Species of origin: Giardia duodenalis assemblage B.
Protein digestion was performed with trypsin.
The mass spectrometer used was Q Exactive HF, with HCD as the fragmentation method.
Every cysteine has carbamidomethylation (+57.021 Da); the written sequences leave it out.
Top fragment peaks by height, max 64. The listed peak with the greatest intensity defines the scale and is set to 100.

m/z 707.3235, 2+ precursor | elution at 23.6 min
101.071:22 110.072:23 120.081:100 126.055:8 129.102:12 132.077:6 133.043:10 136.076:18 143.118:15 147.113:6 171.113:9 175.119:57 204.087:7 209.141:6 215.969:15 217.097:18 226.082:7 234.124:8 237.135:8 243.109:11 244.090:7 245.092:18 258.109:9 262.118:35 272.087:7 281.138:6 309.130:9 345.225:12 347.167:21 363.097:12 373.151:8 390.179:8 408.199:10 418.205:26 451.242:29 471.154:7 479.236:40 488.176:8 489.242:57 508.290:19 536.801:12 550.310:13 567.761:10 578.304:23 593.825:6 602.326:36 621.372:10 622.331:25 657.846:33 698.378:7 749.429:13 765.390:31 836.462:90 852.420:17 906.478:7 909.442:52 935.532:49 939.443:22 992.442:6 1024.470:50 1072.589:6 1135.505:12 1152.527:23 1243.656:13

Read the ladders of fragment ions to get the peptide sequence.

The 2+ precursor at m/z 707.3235 corresponds to a neutral mass of 1412.632 Da.

y series, read from the C-terminus, beginning at water plus a proton (19.018):
y1 175.119: +156.101 = R
y3 347.167: +172.048 = a gap that could be D + G
y4 418.205: +71.038 = A
y5 489.242: +71.037 = A
y6 602.326: +113.084 = L/I
y7 765.390: +163.064 = Y
y8 852.420: +87.030 = S
y9 909.442: +57.022 = G
y10 1024.470: +115.028 = D
y11 1152.527: +128.057 = Q
From the last y ion to the intact peptide (MH+): 261.11 = a gap that could be F + N

From a start of one proton (1.007), the b ions read from the N-terminal end:
b2 262.118: +261.111 = a gap that could be F + N
b3 390.179: +128.061 = Q

These steps get as far as <261.111>QDGSYLAA<172.048>R, leaving the gaps open. Leu and Ile weigh the same, so both are written L.

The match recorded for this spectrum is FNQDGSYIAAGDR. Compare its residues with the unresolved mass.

261.111 = FN (calculated 261.111)
172.048 = GD (calculated 172.048)
Whole peptide: calculated 1412.632 Da, measured 1412.632.

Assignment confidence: 0.99
Peak identities: 175.119 is y1; 347.167 is y3; 418.205 is y4; 489.242 is y5; 602.326 is y6; 765.390 is y7; 852.420 is y8; 909.442 is y9; 1024.470 is y10; 1152.527 is y11; 262.118 is b2; 390.179 is b3; 1135.505 is y11-NH3; 567.761 is y11-H2O^2; 245.092 is b2-NH3; 373.151 is b3-NH3; 488.176 is b4-NH3; 234.124 is a2; 243.109 is internal NQ; 101.071 is immonium Q; 120.081 is immonium F; 136.076 is immonium Y
Probable second peptide in the scan: VAGGGHVSQIYAVR/2 at m/z 707.38, with 171.113 is b2; 345.225 is y3; 479.236 is b6; 508.290 is y4; 578.304 is b7; 621.372 is y5; 749.429 is y6; 836.462 is y7; 906.478 is b10; 935.532 is y8; 1072.589 is y9; 1243.656 is y12